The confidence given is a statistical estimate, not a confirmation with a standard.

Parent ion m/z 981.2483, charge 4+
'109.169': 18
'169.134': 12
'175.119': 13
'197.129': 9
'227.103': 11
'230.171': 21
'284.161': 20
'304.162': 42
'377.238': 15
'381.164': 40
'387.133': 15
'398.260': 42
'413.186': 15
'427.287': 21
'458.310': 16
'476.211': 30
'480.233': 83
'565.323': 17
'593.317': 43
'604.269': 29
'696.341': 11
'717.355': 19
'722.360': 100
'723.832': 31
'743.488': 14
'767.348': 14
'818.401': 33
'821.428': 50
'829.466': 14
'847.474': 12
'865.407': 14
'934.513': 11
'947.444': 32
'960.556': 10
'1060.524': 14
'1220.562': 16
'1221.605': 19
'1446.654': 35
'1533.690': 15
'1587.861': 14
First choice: [TMT6plex]-C[Trioxidation]VLEVISDSLSK[TMT6plex]PSPMPVSPEC[Carbamidomethyl]LETLQGDER [0.90]
Modifications: a TMT 6/10/11-plex tag on the N-terminus, trioxidation on C1, a TMT 6/10/11-plex tag on K12 and carbamidomethylation on C22 | Chemical formula: C160[13C]8H279N39[15N]2O59S3 | Explained intensity: 79% | Bond coverage: 18 of 30 | Source protein: Chromogranin-A (Chga, P10354) | Position in protein: 35-65 | Species: Rattus norvegicus | Neutral mass: 3920.964 Da | Residues whose order the peaks leave open: S7-M16, P17-V18, P20-E21, G28-D29
Fragment ions: 175.119 y(1); 304.162 y(2); 476.211 y(4); 604.269 y(5); 717.355 y(6); 818.401 y(7); 947.444 y(8); 1060.524 y(9); 1220.562 y(10); 1446.654 y(12); 723.832 y(12) 2+; 1533.690 y(13); 767.348 y(13) 2+; 865.407 y(15) 2+; 381.164 b(1); 480.233 b(2); 593.317 b(3); 722.360 b(4); 821.428 b(5); 934.513 b(6); 565.323 a(3); 169.134 internal PV-CO; 197.129 internal PV; 227.103 internal PE; 284.161 internal PVS; 387.133 internal PEC[Carbamidomethyl]; 413.186 internal PSPM; 230.171 cleaved tag

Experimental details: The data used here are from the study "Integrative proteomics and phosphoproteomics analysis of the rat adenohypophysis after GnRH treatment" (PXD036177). Organism: Rattus norvegicus. Recorded for this sample: material: adenohypophysis; multiplexed conditions: negative control and GnRH (gonadorelin) treated. Proteins were subjected to digestion with trypsin. The measurements used Q Exactive HF as the mass spectrometer and HCD for fragmentation.